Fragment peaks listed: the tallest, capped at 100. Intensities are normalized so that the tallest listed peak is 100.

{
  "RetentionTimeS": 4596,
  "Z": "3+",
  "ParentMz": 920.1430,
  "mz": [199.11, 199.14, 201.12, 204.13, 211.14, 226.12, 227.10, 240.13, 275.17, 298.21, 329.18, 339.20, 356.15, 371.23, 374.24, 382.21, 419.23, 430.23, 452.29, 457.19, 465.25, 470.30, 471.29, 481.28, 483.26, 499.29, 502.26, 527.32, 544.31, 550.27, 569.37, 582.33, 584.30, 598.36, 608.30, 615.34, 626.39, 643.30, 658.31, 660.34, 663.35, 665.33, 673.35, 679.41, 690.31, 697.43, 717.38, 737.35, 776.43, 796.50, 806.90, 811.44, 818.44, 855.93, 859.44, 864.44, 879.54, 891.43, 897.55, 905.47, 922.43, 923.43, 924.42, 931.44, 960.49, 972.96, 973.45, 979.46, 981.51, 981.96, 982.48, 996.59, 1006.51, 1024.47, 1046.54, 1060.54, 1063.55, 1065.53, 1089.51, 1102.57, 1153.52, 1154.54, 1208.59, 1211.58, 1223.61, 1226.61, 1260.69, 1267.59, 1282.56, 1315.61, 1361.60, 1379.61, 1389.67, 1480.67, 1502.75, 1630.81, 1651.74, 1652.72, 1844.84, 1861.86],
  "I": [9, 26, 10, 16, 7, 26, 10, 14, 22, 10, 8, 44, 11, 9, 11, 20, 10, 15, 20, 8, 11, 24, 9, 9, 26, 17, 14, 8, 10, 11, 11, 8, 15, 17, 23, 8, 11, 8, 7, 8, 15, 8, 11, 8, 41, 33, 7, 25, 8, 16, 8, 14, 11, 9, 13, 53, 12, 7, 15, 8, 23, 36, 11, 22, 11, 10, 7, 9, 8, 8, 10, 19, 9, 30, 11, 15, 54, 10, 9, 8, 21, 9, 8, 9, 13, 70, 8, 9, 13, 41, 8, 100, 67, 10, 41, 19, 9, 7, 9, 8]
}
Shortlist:
* VVVTGLGAVTPLGNTPEETWESM[Oxidation]VAGK - 90%
Modifications: oxidation on M23
Calculated mass: 2757.3895 Da
Mass error: +6.4 ppm
Share of listed intensity explained: 44%
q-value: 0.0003
Order not fixed by the main ion series: T4-L6, P11-L12, G13-N14, S22-M23, G26-K27
Fragment annotation: 204.13 (y_2 +GK); 275.17 (y_3 +A); 374.24 (y_4 +V); 608.30 (y_6 +SM[Oxidation]); 737.35 (y_7 +E); 923.43 (y_8 +W); 1024.47 (y_9 +T); 1153.52 (y_10 +E); 1282.56 (y_11 +E); 1379.61 (y_12 +P); 690.31 (y_12^2); 1480.67 (y_13 +T); 1651.74 (y_15 +GN); 1861.86 (y_17 +PL); 931.44 (y_17^2); 981.96 (y_18^2 +T); 199.14 (b_2 +VV); 298.21 (b_3 +V); 569.37 (b_6 +TGL); 626.39 (b_7 +G); 697.43 (b_8 +A); 796.50 (b_9 +V); 897.55 (b_10 +T); 544.31 (y_6-CH4SO); 673.35 (y_7-CH4SO); 1315.61 (y_12-CH4SO); 1361.60 (y_12-H2O); 658.31 (y_12-CH4SO^2); 1844.84 (y_17-NH3); 922.43 (y_17-H2O^2); 972.96 (y_18-H2O^2); 973.45 (y_18-NH3^2); 679.41 (b_8-H2O); 879.54 (b_10-H2O); 329.18 (TGLG internal); 356.15 (PEE internal); 371.23 (VTGL internal); 382.21 (PLGN internal); 457.19 (TPEE internal); 483.26 (PLGNT internal)
Further peaks fit a co-eluting peptide: IPQLYYGTEILMNGTK [z=2] - 211.14 (b_2); 339.20 (b_3); 419.23 (y_4); 452.29 (b_4); 550.27 (y_5); 663.35 (y_6); 1063.55 (y_10); 1065.53 (b_9); 1226.61 (y_11); 1389.67 (y_12); 1502.75 (y_13); 1630.81 (y_14)

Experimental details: Sample species: Segatella baroniae B14. Sample conditions: strain: B14; material: cells; medium: M2-B. Proteolysis was carried out with trypsin. Spectra were recorded on Q Exactive HF using HCD fragmentation.